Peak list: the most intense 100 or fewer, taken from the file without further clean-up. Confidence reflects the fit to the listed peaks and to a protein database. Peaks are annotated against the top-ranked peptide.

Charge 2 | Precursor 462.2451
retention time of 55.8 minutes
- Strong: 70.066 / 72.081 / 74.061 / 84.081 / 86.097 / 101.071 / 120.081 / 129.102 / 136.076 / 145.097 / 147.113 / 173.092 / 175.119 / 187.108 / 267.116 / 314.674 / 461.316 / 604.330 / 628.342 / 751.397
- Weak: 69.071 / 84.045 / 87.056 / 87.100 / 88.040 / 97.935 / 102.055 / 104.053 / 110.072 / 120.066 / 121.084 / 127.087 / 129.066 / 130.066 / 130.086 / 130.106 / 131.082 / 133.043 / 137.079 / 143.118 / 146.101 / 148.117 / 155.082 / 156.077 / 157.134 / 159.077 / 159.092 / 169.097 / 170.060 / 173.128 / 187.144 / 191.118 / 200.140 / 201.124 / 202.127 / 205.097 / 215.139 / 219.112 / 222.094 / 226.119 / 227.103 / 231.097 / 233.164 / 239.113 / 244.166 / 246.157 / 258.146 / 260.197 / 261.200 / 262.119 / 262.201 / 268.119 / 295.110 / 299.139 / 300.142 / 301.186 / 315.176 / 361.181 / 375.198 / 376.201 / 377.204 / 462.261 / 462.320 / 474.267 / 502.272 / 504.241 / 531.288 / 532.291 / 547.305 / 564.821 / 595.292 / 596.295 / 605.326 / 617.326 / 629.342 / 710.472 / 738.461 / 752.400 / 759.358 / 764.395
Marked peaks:
m/z 86.097: imm(L/I)
m/z 120.081: imm(F)
m/z 145.097: a_2
m/z 173.092: b_2
m/z 129.102: y_1-H2O
m/z 74.061: a_1
m/z 751.397: y_7
m/z 84.081: imm(K-NH3)
m/z 604.330: y_6
m/z 147.113: y_1
m/z 84.045: imm(E-H2O)
m/z 155.082: b_2-H2O
m/z 130.086: y_1-NH3
m/z 377.204: y_3
m/z 102.055: imm(E)
m/z 87.100: imm(L/I) 13C
m/z 752.400: y_7 13C
m/z 121.084: imm(F) 13C
m/z 376.201: y_7++
m/z 547.305: y_5
m/z 130.106: y_1-H2O 13C
m/z 262.119: FGG internal
m/z 148.117: y_1 13C
m/z 258.146: y_2-H2O
m/z 146.101: a_2 13C
Peptide: TAFGGLTEK, 0.99
Modified residues: none
Elemental formula: C41H66N10O14
Monoisotopic mass: 922.4760 Da
Mass error: -0.4 ppm
Backbone bonds with an ion: 5 of 8
Source protein: Dipeptidyl peptidase 3 (dpp3, A7RZW4)
Precursor neutral mass: 922.476 Da

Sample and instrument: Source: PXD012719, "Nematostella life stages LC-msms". Origin (species): Nematostella vectensis. The protease used was trypsin. MS2 spectra: HCD, acquired on Q Exactive.